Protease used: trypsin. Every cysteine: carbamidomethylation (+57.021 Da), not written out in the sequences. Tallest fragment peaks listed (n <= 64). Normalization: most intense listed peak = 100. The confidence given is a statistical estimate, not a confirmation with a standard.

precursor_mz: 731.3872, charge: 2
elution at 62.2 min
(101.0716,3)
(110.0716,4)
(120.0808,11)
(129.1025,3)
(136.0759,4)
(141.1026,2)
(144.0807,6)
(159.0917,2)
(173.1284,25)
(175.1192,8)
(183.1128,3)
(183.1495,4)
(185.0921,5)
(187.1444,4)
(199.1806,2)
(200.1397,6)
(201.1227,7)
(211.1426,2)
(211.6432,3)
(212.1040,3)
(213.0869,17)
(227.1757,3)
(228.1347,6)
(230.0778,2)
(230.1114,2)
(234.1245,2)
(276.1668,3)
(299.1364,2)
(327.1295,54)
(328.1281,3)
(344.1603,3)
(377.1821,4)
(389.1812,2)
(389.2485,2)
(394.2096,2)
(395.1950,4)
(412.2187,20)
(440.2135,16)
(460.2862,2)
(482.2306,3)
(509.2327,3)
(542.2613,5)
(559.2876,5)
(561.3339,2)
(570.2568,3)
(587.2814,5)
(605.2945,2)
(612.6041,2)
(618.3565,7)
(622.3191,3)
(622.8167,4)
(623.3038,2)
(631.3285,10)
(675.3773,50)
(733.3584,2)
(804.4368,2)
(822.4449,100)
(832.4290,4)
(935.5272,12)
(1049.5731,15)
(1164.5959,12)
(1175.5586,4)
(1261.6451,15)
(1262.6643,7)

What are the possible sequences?
* SLPDNIFGGTALTR (confidence 99%)

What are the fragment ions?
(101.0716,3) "none"
(110.0716,4) "none"
(120.0808,11) "immonium F"
(129.1025,3) "none"
(136.0759,4) "none"
(141.1026,2) "none"
(144.0807,6) "none"
(159.0917,2) "none"
(173.1284,25) "a2"
(175.1192,8) "y1"
(183.1128,3) "b2-H2O"
(183.1495,4) "internal LP-CO"
(185.0921,5) "internal PD-CO"
(187.1444,4) "none"
(199.1806,2) "none"
(200.1397,6) "internal NI-CO"
(201.1227,7) "b2"
(211.1426,2) "internal LP"
(211.6432,3) "none"
(212.1040,3) "internal GTA-H2O"
(213.0869,17) "internal PD"
(227.1757,3) "none"
(228.1347,6) "internal NI"
(230.0778,2) "internal DN"
(230.1114,2) "internal GTA"
(234.1245,2) "none"
(276.1668,3) "y2"
(299.1364,2) "none"
(327.1295,54) "internal PDN"
(328.1281,3) "none"
(344.1603,3) "none"
(377.1821,4) "none"
(389.1812,2) "none"
(389.2485,2) "y3"
(394.2096,2) "none"
(395.1950,4) "b4-H2O"
(412.2187,20) "none"
(440.2135,16) "internal LPDN"
(460.2862,2) "y4"
(482.2306,3) "none"
(509.2327,3) "b5-H2O"
(542.2613,5) "none"
(559.2876,5) "none"
(561.3339,2) "y5"
(570.2568,3) "none"
(587.2814,5) "internal PDNIF"
(605.2945,2) "none"
(612.6041,2) "none"
(618.3565,7) "y6"
(622.3191,3) "b6-H2O"
(622.8167,4) "y12-NH3++"
(623.3038,2) "b6-NH3"
(631.3285,10) "y12++"
(675.3773,50) "y7"
(733.3584,2) "none"
(804.4368,2) "y8-H2O"
(822.4449,100) "y8"
(832.4290,4) "none"
(935.5272,12) "y9"
(1049.5731,15) "y10"
(1164.5959,12) "y11"
(1175.5586,4) "none"
(1261.6451,15) "y12"
(1262.6643,7) "none"

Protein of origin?
SLIT and NTRK-like protein 2 (Slitrk2, Q810C0, Mus musculus), residues 486 to 499; the same sequence is also encoded elsewhere (other genes: 1).

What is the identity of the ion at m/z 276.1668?
The signal at m/z 276.1668 is annotated y2: the last 2 residues (TR), charge 1+.

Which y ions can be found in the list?
y1, y2, y3, y4, y5, y6, y7, y8, y9, y10, y11 and y12.

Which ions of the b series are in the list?
b2.